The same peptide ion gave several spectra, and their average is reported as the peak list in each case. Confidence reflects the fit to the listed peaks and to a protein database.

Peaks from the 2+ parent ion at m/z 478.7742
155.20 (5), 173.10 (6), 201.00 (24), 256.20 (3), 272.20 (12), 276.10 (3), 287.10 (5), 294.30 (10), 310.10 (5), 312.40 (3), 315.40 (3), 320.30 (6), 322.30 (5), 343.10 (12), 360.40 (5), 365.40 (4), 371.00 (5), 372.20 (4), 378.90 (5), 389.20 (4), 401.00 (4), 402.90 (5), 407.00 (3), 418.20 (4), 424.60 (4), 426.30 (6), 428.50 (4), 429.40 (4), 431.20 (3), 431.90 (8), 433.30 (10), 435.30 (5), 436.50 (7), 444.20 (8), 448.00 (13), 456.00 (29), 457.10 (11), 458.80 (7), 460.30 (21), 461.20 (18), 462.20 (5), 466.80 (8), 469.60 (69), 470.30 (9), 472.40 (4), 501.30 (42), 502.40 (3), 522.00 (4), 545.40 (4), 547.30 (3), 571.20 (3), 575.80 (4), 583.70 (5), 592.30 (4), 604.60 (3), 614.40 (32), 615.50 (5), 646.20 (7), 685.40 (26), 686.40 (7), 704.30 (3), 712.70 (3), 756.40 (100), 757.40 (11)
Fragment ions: 501.30 y5 | 614.40 y6 +L | 685.40 y7 +A | 756.40 y8 +A | 201.00 b2 +AE | 272.20 b3 +A | 343.10 b4 +A | 287.10 y3-H2O | 173.10 a2 | 469.60 precursor-H2O++ | 502.40 y5 13C | 615.50 y6 13C | 686.40 y7 13C | 757.40 y8 13C
Peptide matches:
1) AEAALPVGTK (prob. 0.90)
PTMs: none | Bonds covered: 4 of 9

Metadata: The biological material was derived from Schizosaccharomyces pombe. Dissociation method: CID. Fragments were measured at unit resolution, so match them within 0.5 m/z.